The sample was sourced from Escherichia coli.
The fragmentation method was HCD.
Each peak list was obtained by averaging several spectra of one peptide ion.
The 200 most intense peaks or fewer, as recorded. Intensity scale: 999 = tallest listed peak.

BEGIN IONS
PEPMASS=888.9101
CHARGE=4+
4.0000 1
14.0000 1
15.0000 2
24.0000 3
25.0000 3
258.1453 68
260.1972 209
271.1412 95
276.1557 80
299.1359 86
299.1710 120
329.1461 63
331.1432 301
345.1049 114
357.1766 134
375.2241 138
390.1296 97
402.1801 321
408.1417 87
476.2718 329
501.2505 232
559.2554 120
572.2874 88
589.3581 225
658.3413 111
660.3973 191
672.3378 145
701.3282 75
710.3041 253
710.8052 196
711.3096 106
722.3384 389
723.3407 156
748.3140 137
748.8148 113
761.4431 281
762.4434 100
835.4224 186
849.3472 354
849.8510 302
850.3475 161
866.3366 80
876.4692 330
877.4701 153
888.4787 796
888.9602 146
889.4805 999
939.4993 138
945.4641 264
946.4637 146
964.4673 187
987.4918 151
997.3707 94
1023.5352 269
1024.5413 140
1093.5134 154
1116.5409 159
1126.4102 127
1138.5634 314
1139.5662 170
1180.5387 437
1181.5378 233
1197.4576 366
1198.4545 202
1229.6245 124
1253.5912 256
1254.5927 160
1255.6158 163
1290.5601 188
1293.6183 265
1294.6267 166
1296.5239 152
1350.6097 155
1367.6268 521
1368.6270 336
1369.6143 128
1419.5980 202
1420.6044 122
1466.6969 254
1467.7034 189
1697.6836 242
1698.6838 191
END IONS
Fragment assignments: 260.1972 -> y2 +LK | 375.2241 -> y3 +D | 476.2718 -> y4 +T | 589.3581 -> y5 +L | 660.3973 -> y6 +A | 761.4431 -> y7 +T | 876.4692 -> y8 +D | 1023.5352 -> y9 +F | 1138.5634 -> y10 +D | 1253.5912 -> y11 +D | 1367.6268 -> y12 +N | 1466.6969 -> y13 +V | 331.1432 -> b3 +MAQ | 402.1801 -> b4 +A | 501.2505 -> b5 +V | 572.2874 -> b6 +A | 701.3282 -> b7 +E | 1290.5601 -> b12 | 1419.5980 -> b13 +E | 710.3041 -> b13++ | 1697.6836 -> b15 +YD | 849.3472 -> b15++ | 1093.5134 -> b19++ | 1350.6097 -> y12-NH3 | 271.1412 -> internal AQA | 299.1710 -> internal QAV | 329.1461 -> internal VND | 345.1049 -> internal NDD | 390.1296 -> internal EYD-H2O | 408.1417 -> internal EYD | 710.8052 -> b13++ iso1 | 711.3096 -> b13++ iso2 | 762.4434 -> y7 iso1 | 849.8510 -> b15++ iso1 | 850.3475 -> b15++ iso2 | 877.4701 -> y8 iso1 | 1024.5413 -> y9 iso1 | 1139.5662 -> y10 iso1 | 1254.5927 -> y11 iso1 | 1255.6158 -> y11 iso2 | 1368.6270 -> y12 iso1 | 1369.6143 -> y12 iso2 | 1420.6044 -> b13 iso1 | 1467.7034 -> y13 iso1 | 1698.6838 -> b15 iso1
Top hit: MAQAVAEMSHYAEYDYLIVNDDFDTALTDLK
Probability correct: 99%
Not ruled out: none
Calculated monoisotopic mass: 3551.6113 Da
Matched intensity: 57%
Cleavages seen: 20 of 30
Source protein: Guanylate kinase (gmk, P60546)
Residues: 150-180